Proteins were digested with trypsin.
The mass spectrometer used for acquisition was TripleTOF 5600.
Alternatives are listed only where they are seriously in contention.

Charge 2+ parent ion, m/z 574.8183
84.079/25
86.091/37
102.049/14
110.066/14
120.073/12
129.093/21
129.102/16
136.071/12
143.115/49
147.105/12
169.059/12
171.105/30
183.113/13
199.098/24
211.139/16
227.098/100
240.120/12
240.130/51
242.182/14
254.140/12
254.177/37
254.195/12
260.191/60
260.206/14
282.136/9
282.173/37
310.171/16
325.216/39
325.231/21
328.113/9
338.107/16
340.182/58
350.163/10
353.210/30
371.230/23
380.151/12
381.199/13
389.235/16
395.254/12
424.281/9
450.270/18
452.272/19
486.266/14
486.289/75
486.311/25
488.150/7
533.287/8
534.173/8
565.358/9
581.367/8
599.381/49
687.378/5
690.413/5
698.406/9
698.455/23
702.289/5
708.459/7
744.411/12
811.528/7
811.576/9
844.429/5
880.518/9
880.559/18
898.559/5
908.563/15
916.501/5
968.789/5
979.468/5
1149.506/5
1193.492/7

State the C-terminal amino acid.
Lysine, written K.

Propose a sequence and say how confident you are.
AVS(ph)LVLPELK
Reliability: 0.99
Alternatives: none close

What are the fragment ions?
y4 (486.289), b3-H3PO4 (240.130), y5 (599.381), immonium K-NH3 (84.079), y3-H2O (371.230), y6 (698.455), y8-H3PO4 (880.559), y1-H2O (129.102), b3 (338.107), y3 (389.235), y5-H2O (581.367), y7 (811.528)

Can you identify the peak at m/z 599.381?
The ion observed at m/z 599.381 is y5. It represents the last 5 residues (LPELK), charge 1+.

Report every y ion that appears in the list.
y3, y4, y5, y6 and y7.